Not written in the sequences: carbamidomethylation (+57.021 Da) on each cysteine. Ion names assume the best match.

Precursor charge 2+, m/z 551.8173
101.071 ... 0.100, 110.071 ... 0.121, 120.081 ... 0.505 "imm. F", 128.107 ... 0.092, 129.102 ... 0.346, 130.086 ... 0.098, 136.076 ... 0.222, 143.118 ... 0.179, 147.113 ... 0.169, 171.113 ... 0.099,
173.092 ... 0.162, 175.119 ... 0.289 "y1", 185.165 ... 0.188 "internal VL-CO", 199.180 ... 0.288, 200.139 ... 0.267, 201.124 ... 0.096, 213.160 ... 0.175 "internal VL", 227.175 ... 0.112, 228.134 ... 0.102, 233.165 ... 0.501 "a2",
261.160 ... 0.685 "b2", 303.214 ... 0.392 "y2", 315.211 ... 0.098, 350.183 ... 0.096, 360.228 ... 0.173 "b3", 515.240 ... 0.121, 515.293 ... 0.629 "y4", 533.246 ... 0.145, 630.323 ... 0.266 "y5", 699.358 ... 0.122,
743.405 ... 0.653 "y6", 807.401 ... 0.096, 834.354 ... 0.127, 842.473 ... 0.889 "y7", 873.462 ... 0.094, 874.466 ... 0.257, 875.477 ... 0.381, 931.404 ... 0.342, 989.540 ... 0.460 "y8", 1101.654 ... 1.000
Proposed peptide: IFVLDPDKR
Certainty: 99%
Intensity explained: 52%; Backbone bonds with an ion: 7 of 8; Residues the ladder does not order: P6-D7

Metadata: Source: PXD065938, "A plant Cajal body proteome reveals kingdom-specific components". The sample was sourced from Nicotiana benthamiana. The sample: material: leaf nuclear fractions and isolated Cajal bodies; extract: fluorescence-activated sorted nuclei and particles, crosslink reversed; method: label-free, Orbitrap Exploris 480, top20 HCD; pooled peak list. Protease for the digest: trypsin. Multiply charged fragments may be listed at their singly charged m/z, since the data were charge-deconvoluted.